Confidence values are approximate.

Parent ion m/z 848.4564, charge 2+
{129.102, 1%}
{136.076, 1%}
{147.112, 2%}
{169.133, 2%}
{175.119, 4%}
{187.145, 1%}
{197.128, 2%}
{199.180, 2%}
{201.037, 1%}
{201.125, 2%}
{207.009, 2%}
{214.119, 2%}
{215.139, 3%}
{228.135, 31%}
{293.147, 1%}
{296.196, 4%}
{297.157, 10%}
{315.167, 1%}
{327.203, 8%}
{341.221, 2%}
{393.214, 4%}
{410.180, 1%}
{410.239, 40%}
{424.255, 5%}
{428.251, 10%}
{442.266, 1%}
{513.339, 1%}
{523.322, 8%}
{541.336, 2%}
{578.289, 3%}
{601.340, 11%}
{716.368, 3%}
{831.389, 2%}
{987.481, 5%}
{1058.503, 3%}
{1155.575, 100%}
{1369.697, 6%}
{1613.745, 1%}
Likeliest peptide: INVTIPAGVDDGQQLR [0.99]
Matched intensity: 89%
Bonds covered: 10 of 15
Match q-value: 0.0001
Source protein: Chaperone protein DnaJ (dnaJ, P17631)
Measured neutral mass: 1694.898 Da
Order not fixed by the main ion series: I1-N2, G8-V9, G12-L15
Marked peaks: 1155.575: y11, 410.239: b4-18, 228.135: b2, 601.340: y5, 297.157: int NVT-18, 428.251: b4, 523.322: b5-18, 327.203: b3, 1369.697: y13, 987.481: y9, 175.119: y1, 716.368: y6, 1058.503: y10, 578.289: y11(2+), 215.139: int TI, 197.128: int TI-18, 214.119: int NV, 201.125: int VT, 831.389: y7, 541.336: b5, 315.167: int NVT, 513.339: a5, 187.145: int TI-28

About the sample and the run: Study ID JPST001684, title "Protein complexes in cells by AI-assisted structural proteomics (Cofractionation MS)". The sample material stems from Bacillus subtilis subsp. subtilis str. 168. Sample conditions: strain: 168. Digestion was done with trypsin. The experiment used Q Exactive as its mass spectrometer.